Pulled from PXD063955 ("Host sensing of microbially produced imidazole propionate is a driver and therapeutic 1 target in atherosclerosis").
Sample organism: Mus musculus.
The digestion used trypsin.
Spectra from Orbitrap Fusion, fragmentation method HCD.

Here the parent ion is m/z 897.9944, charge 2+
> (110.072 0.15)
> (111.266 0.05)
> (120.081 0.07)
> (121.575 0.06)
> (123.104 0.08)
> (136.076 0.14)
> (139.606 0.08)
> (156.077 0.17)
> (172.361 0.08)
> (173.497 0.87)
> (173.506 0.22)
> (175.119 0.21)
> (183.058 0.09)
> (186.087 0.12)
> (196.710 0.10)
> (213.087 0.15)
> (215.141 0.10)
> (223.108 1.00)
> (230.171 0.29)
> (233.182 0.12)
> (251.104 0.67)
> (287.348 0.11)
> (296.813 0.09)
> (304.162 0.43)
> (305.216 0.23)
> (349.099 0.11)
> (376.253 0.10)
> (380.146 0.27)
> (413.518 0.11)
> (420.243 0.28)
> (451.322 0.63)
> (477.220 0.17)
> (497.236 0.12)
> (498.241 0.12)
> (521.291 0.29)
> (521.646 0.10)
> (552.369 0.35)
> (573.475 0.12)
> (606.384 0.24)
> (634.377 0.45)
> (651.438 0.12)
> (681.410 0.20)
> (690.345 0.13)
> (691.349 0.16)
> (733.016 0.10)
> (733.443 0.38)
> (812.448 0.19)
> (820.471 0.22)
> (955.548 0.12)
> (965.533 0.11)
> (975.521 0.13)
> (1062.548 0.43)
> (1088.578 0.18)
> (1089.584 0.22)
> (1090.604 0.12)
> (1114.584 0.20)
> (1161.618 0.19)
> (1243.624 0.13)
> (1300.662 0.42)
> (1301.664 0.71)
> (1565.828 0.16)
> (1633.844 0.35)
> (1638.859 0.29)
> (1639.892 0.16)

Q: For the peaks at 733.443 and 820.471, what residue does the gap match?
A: The interval measures 87.028 and matches serine (S), residue mass 87.032.

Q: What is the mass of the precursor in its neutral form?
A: Result 1793.974 Da; calc: (m/z − 1.00728) × 2.

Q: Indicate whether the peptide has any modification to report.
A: Yes, it is modified: a TMTpro tag on the N-terminus and a TMTpro tag on K10.

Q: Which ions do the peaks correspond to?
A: {"y1": 451.322, "b3": 634.377, "y6": 1062.548, "b4": 733.443, "y2": 552.369, "b2": 521.291, "b1": 420.243, "a3": 606.384, "tag ion": 305.216, "b5": 820.471, "b7": 1114.584, "y3": 681.410, "y7": 1161.618, "y4": 812.448, "Y immonium": 136.076, "y5": 975.521, "b8": 1243.624, "b6-H2O": 965.533}

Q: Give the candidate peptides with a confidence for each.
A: [TMTpro]-DTLVSYMETK[TMTpro]
How sure: very strong, 99%

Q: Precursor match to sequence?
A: The theoretical m/z is 897.9938, which gives an error of +0.7 ppm.